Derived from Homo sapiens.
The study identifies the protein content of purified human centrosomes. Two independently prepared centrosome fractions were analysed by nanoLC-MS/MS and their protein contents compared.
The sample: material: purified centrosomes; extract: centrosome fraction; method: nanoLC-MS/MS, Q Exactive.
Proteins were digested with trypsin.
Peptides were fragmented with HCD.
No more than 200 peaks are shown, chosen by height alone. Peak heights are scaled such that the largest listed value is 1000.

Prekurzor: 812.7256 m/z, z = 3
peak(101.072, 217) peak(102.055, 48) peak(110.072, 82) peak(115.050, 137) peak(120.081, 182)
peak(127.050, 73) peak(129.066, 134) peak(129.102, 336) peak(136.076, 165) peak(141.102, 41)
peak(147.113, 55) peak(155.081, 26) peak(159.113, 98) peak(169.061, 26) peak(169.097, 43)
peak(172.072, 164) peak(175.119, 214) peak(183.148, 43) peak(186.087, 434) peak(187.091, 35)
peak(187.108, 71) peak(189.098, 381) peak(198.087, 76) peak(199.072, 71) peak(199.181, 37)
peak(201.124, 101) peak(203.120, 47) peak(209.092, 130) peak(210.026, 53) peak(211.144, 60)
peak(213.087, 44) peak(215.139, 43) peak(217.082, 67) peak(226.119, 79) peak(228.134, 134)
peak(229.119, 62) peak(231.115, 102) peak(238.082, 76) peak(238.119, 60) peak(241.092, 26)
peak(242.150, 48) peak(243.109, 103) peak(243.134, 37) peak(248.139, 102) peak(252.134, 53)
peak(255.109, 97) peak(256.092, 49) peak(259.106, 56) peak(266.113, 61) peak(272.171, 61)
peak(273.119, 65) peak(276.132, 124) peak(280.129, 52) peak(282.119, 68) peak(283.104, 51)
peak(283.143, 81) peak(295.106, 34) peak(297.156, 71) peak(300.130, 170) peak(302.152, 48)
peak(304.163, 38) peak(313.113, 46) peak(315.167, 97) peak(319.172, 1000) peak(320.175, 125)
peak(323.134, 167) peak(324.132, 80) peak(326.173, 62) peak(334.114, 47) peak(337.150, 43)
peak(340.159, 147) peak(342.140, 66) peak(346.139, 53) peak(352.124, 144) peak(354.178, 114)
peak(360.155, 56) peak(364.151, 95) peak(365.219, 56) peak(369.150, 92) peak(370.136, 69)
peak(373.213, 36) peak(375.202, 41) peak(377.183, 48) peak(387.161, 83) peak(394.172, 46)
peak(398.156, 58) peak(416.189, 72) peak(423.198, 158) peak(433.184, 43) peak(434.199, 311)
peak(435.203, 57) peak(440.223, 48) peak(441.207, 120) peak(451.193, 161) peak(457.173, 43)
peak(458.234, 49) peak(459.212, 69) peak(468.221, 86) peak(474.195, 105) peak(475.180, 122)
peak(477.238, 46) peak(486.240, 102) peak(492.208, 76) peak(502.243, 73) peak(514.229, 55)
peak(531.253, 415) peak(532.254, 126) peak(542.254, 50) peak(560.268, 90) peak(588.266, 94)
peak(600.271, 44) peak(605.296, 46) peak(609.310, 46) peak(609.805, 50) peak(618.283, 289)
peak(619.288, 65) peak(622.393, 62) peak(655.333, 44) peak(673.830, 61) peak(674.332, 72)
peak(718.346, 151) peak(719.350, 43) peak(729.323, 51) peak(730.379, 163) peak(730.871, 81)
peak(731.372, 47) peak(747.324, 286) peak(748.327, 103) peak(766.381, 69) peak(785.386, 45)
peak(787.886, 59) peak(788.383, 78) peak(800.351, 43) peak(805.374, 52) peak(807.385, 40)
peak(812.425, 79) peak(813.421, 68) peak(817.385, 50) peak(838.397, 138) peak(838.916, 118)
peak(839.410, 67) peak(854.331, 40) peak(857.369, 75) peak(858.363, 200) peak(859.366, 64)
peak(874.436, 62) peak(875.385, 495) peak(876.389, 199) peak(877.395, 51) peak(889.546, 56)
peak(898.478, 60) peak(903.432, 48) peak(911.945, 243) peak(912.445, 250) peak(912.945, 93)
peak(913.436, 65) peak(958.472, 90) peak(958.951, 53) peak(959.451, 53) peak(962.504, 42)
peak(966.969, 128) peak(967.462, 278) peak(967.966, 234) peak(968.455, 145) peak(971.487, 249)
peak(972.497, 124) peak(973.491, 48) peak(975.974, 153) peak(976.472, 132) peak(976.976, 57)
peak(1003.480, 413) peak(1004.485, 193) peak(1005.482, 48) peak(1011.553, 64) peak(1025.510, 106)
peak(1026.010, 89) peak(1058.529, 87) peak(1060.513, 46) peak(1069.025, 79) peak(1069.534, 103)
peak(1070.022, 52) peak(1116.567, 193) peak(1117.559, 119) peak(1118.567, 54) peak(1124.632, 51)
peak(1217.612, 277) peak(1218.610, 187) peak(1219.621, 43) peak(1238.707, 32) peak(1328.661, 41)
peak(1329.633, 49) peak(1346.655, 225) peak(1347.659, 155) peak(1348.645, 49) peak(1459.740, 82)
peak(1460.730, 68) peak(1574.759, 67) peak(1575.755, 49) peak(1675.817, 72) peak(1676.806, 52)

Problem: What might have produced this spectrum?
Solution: GGGQSVQFTDIETLKQESPN[+0.9840]GSR
How sure: 99%
Could also be: nothing close

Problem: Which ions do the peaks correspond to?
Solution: y1 = 175.12, y3 = 319.17, y4 = 434.20, y5 = 531.25, y6 = 618.28, y7 = 747.32, y8 = 875.39, y9 = 1003.48, y9^2+ = 502.24, y10 = 1116.57, y11 = 1217.61, y11^2+ = 609.31, y12 = 1346.66, y12^2+ = 673.83, y13 = 1459.74, y13^2+ = 730.38, y14 = 1574.76, y14^2+ = 787.89, y15 = 1675.82, y16^2+ = 911.95, y17^2+ = 975.97, y18^2+ = 1025.51, y19^2+ = 1069.03, b2 = 115.05, b3 = 172.07, b4 = 300.13, b5 = 387.16, y4-H2O = 416.19, y4-NH3^2+ = 209.09, y5-NH3 = 514.23, y6-H2O = 600.27, y7-H2O = 729.32, y8-H2O = 857.37, y8-NH3 = 858.36, y12-NH3 = 1329.63, y16-NH3^2+ = 903.43, y17-H2O^2+ = 966.97, y17-NH3^2+ = 967.46, y19-NH3^2+ = 1060.51, b4-H2O = 282.12, b4-NH3 = 283.10, b5-H2O = 369.15, b5-NH3 = 370.14, b6-H2O = 468.22, int SV-CO = 159.11, int SV-H2O = 169.10, int GQ = 186.09, int SV = 187.11, int TD-H2O = 199.07, int DI-CO = 201.12, int PN[+0.9840] = 213.09, int TL = 215.14, int TD = 217.08, int VQ = 228.13, int DI = 229.12, int GGQ = 243.11, int IE = 243.13, int QF-CO = 248.14, int GQS-H2O = 255.11, int GQS = 273.12, int QF = 276.13, int QSV-H2O = 297.16, int QSV = 315.17, int FTD-H2O = 346.14, int FTD = 364.15, int VQF = 375.20, int QFT = 377.18, int TDIE = 459.21, int FTDI = 477.24, int QFTD = 492.21, imm(Q) = 101.07, imm(E) = 102.06, imm(F) = 120.08, int GQ isotope = 187.09, y3 isotope = 320.18, y4 isotope = 435.20, y5 isotope = 532.25, y6 isotope = 619.29, y12^2+ isotope = 674.33, y7 isotope = 748.33, y14^2+ isotope = 788.38, y8-NH3 isotope = 859.37, y8 isotope = 876.39, y8 2nd isotope = 877.40, y16^2+ isotope = 912.45, y16^2+ 2nd isotope = 912.95, y17-NH3^2+ isotope = 967.97, y17^2+ isotope = 976.47, y17^2+ 2nd isotope = 976.98, y9 isotope = 1004.49, y9 2nd isotope = 1005.48, y18^2+ isotope = 1026.01, y19^2+ isotope = 1069.53, y11 isotope = 1218.61, y11 2nd isotope = 1219.62, y12 isotope = 1347.66, y14 isotope = 1575.76